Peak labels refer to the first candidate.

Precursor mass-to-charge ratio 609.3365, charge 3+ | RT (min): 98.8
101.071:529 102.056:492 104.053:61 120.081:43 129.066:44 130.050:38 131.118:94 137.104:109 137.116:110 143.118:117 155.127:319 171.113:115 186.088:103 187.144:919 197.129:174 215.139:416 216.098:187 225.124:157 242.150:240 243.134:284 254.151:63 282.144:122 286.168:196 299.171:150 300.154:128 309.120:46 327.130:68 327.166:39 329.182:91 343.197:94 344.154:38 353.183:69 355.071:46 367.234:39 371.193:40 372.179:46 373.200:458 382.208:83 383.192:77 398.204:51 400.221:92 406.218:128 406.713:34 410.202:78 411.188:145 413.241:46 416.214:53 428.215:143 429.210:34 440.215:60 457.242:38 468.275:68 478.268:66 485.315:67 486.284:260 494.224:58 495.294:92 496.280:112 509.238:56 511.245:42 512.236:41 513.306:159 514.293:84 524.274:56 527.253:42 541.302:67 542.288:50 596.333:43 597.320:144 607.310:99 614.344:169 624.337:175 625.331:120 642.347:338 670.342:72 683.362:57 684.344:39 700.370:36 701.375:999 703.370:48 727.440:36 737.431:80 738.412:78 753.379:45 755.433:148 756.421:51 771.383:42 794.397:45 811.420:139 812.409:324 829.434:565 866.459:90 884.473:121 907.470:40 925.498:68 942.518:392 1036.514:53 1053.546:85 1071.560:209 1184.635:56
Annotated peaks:
Imm-Q 101.071
Imm-E 102.056
Imm-M 104.053
y1-H2O 137.116
GL-CO internal 143.118
y1 155.127
GL internal 171.113
QG internal 186.088
a2 187.144
b2-H2O 197.129
b2 215.139
QS internal 216.098
LE-H2O internal 225.124
LQ internal 242.150
LE internal 243.134
GLE-H2O internal 282.144
y2 286.168
LQG internal 299.171
GLE internal 300.154
LQS internal 329.182
b3 343.197
ELQ-H2O internal 353.183
ELQ internal 371.193
EIE internal 372.179
y3 373.200
b4-H2O 382.208
b4-NH3 383.192
b4 400.221
y7-H2O++ 406.218
GLEI internal 413.241
SQLS internal 416.214
QGLE internal 428.215
LQSQ internal 457.242
y4-H2O 468.275
y4 486.284
b5-H2O 495.294
b5-NH3 496.280
b5 513.306
y5-H2O 596.333
y5-NH3 597.320
y5 614.344
b6-H2O 624.337
b6 642.347
y6-H2O 683.362
y6-NH3 684.344
y6 701.375
a7 727.440
b7 755.433
y7-H2O 811.420
y7-NH3 812.409
y7 829.434
b8-H2O 866.459
b8 884.473
y8-NH3 925.498
y8 942.518
y9-H2O 1053.546
y9 1071.560
y10 1184.635
Likeliest peptide: TLQGLEIELQSQLSMK[Label:13C(6)15N(2)] (confidence 65%); alternatively TIQGLEIELQSQLSMK[Label:13C(6)15N(2)] (confidence 25%)

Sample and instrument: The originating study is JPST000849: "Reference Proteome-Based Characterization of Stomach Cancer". Species sampled: Homo sapiens. Sample details: strain: SNU-1; material: cells; health: stomach cancer; fraction: fraction 7. Digestion: trypsin. Mass spectrometer: Q Exactive. Fragmentation method: HCD.